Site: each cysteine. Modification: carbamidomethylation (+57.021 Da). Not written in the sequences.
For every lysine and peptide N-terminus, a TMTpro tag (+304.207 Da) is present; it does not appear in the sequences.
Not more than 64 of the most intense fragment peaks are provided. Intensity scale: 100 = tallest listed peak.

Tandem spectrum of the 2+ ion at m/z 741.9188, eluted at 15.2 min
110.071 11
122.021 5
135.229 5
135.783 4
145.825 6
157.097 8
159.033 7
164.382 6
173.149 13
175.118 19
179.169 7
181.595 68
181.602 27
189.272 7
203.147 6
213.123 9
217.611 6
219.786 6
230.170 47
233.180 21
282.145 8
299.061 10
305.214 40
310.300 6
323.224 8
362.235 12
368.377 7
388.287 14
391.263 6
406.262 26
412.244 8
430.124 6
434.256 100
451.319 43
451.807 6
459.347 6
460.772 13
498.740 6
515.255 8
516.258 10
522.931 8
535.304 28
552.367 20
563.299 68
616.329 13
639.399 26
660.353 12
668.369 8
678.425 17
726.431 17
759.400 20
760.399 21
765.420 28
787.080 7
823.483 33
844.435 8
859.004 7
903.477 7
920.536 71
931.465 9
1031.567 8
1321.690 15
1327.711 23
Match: EEPPSSTK
Assignment confidence: 0.99
Calculated monoisotopic mass: 1481.8223 Da; Precursor error: +0.5 ppm; Bond coverage: 7 of 7; Neutral mass: 1481.823 Da
Marked peaks: 282.145 [PPS internal] | 305.214 [tag ion] | 406.262 [a1] | 412.244 [y5^2+] | 434.256 [b1] | 451.319 [y1] | 460.772 [y6^2+] | 535.304 [a2] | 552.367 [y2] | 563.299 [b2] | 639.399 [y3] | 660.353 [b3] | 726.431 [y4] | 823.483 [y5] | 844.435 [b5] | 903.477 [a6] | 920.536 [y6] | 931.465 [b6] | 1031.567 [y7-H2O]

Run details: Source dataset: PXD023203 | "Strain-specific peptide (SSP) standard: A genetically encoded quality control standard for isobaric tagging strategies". This sample is of Mus musculus origin. Sample conditions: material: liver; mixed channels: liver from 8 mouse strains (129S1/SvImJ, A/J, C57BL/6J, CAST/EiJ, NOD/ShiLtJ, NZO/HlLtJ, PWK/PhJ, WSB/EiJ). Digestion enzyme: trypsin. For these measurements the instrument was Orbitrap Eclipse and fragmentation was done by HCD.